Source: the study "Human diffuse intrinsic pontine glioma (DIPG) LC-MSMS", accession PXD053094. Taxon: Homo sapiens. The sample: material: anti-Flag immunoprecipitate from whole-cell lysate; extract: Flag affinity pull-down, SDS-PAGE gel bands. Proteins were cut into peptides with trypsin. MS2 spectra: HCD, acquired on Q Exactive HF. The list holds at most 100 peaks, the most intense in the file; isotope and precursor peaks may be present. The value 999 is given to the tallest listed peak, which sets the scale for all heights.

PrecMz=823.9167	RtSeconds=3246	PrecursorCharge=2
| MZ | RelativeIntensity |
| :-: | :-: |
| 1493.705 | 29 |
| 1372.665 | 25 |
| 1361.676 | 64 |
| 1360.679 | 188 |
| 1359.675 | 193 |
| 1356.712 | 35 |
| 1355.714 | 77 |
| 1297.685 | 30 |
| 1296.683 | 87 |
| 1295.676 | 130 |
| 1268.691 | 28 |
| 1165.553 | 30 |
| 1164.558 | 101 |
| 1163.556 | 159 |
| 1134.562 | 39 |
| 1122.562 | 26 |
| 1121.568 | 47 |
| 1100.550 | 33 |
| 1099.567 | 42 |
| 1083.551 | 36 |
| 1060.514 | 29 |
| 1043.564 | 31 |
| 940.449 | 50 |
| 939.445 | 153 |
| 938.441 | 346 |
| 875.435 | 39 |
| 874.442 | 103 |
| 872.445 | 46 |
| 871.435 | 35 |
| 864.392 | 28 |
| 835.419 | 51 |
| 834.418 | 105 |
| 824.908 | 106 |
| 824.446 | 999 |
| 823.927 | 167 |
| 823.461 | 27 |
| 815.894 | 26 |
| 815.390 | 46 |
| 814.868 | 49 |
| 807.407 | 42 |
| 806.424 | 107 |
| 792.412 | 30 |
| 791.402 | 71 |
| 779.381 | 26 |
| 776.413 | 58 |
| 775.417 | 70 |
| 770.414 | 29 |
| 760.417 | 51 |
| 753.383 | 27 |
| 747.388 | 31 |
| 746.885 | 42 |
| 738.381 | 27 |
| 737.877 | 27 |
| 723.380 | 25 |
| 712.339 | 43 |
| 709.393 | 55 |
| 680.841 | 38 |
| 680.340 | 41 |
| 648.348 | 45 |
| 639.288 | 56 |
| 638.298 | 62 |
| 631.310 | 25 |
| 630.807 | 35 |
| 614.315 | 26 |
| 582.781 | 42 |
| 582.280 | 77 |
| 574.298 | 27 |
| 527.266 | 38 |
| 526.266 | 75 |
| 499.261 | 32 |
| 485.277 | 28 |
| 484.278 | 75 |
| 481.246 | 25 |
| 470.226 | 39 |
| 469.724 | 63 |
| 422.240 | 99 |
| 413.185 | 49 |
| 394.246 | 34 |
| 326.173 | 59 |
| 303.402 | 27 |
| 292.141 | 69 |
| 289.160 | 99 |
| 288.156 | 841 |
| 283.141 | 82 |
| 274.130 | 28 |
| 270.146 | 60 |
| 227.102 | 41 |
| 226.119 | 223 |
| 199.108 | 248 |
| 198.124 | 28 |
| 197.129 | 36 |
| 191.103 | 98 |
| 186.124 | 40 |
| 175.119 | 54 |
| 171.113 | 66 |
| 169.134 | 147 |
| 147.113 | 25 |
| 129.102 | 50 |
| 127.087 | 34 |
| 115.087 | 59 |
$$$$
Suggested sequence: (+57.02)-GGKPEPPAM(+15.99)PQPVPTA
ID confidence: low, 55%
Fragment ions:
mz,ion
191.103,y(2)
288.156,y(3)
484.278,y(5)
709.393,y(7)
1121.568,y(11)
526.266,b(5)
791.402,b(8)
938.441,b(9)
469.724,b(9)²⁺
1163.556,b(11)
582.280,b(11)²⁺
630.807,b(12)²⁺
1359.675,b(13)
680.340,b(13)²⁺
270.146,y(3)-H2O
283.141,b(3)-NH3
874.442,b(9)-CH4SO
1295.676,b(13)-CH4SO
169.134,internal PV-CO
171.113,internal PT-CO
186.124,internal GK
197.129,internal PV
198.124,internal PQ-CO
199.108,internal PT
226.119,internal PQ
227.102,internal PE
413.185,internal PPAM(+15.99)
422.240,internal PQPV
638.298,internal PPAM(+15.99)PQ
289.160,y(3) iso1
470.226,b(9)²⁺ iso1
485.277,y(5) iso1
527.266,b(5) iso1
582.781,b(11)²⁺ iso1
631.310,b(12)²⁺ iso1
680.841,b(13)²⁺ iso1
792.412,b(8) iso1
939.445,b(9) iso1
940.449,b(9) iso2
1122.562,y(11) iso1
1164.558,b(11) iso1
1165.553,b(11) iso2
1296.683,b(13)-CH4SO iso1
1297.685,b(13)-CH4SO iso2
1360.679,b(13) iso1
1361.676,b(13) iso2